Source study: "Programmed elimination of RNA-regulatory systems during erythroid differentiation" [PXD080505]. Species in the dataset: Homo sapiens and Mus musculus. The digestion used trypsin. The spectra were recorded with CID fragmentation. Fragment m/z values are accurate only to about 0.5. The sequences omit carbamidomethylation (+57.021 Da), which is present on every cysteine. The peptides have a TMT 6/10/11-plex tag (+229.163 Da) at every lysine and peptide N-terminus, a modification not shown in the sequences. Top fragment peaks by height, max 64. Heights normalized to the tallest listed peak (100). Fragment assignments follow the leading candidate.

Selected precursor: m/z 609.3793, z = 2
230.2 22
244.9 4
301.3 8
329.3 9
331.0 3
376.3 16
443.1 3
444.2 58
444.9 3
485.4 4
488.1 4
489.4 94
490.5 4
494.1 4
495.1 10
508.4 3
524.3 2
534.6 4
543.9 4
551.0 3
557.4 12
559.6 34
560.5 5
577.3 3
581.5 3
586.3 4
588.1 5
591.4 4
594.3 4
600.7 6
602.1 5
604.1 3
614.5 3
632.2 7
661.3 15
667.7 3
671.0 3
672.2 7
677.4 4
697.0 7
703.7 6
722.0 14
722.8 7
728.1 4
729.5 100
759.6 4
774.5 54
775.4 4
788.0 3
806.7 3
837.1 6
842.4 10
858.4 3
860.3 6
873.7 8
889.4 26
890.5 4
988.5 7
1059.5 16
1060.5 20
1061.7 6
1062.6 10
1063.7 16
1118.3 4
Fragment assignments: 376.3: y1 +K, 489.4: y2 +L, 661.3: y4 +GD, 774.5: y5 +L, 889.4: y6 +D, 329.3: b1 +V, 444.2: b2 +D, 557.4: b3 +L, 614.5: b4 +G, 729.5: b5 +D, 842.4: b6 +L, 301.3: a1, 490.5: y2 M+1, 775.4: y5 M+1, 890.5: y6 M+1
Proposed peptide: VDLGDLK
Estimated confidence: firm, 98%
PTMs: only the fixed ones; Molecular formula: C49[13C]8H98N10[15N]2O16; Monoisotopic mass: 1216.7433 Da; Precursor error: +0.6 ppm; Share of listed intensity explained: 56%; Backbone bonds with an ion: 6 of 6; Order taken from the database: none